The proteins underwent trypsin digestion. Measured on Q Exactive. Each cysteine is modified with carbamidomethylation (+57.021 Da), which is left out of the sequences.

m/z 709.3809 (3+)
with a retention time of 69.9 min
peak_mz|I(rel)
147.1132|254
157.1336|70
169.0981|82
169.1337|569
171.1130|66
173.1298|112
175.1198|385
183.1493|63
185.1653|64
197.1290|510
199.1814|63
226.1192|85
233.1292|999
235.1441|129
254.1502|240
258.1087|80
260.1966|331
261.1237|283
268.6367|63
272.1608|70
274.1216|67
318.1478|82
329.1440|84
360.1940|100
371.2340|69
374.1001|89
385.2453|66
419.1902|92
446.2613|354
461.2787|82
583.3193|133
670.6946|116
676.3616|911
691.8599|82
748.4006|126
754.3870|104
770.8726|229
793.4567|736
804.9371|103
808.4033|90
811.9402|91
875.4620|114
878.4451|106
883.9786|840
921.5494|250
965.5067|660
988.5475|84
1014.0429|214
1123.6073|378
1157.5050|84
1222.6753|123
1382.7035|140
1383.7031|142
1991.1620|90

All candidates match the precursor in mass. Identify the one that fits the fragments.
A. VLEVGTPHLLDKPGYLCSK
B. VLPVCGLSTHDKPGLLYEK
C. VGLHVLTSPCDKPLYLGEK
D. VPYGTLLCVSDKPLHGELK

D, VPYGTLLCVSDKPLHGELK.

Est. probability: 99%
Explained peaks: {"y1": 147.1132, "a2": 169.1337, "b2": 197.1290, "int. PY-CO": 233.1292, "int. GTL-H2O": 254.1502, "y2": 260.1966, "int. PY": 261.1237, "int. GTL": 272.1608, "int. LC": 274.1216, "b3": 360.1940, "y3-H2O": 371.2340, "int. GTLL": 385.2453, "int. PYGT": 419.1902, "y4": 446.2613, "y8++": 461.2787, "y5": 583.3193, "y18+++": 676.3616, "y12++": 691.8599, "y13++": 748.4006, "y7": 793.4567, "y14++": 804.9371, "y16-NH3++": 875.4620, "y16++": 883.9786, "y8": 921.5494, "y17++": 965.5067, "y18++": 1014.0429, "y10": 1123.6073, "y11": 1222.6753, "y12": 1382.7035, "y12 13C": 1383.7031}